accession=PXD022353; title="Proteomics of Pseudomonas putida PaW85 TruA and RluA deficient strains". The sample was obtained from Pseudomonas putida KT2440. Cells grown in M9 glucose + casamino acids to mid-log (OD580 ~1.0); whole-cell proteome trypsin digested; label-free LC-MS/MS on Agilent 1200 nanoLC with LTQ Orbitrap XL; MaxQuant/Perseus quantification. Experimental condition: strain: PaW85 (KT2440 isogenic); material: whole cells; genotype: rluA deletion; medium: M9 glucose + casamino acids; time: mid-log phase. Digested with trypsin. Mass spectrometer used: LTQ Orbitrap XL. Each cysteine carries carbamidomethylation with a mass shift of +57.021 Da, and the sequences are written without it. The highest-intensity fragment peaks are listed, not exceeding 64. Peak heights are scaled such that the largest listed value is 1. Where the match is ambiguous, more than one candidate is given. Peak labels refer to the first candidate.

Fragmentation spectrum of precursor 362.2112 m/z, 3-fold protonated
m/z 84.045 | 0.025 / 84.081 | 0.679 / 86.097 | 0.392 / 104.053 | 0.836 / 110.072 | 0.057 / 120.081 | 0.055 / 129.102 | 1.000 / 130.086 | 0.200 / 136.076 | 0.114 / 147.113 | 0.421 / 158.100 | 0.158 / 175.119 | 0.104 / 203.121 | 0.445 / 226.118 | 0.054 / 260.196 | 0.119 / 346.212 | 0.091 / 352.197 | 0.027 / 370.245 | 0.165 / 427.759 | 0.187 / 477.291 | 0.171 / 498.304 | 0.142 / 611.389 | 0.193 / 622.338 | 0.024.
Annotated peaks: y1 = 147.113 | y2 = 260.196 | y4 = 498.304 | y5 = 611.389 | y6(2+) = 370.245 | y7(2+) = 427.759 | y8(2+) = 477.291 | y1-H2O = 129.102 | y1-NH3 = 130.086 | a2 = 203.121 | LTH internal = 352.197 | immonium K-NH3 = 84.081 | immonium L/I = 86.097 | immonium M = 104.053 | immonium H = 110.072
Ranking:
- MVDKLTHLK - very strong, 99%
Formula: C48H85N13O13S; Error: +0.7 ppm; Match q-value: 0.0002; Order not fixed by the main ion series: T6-H7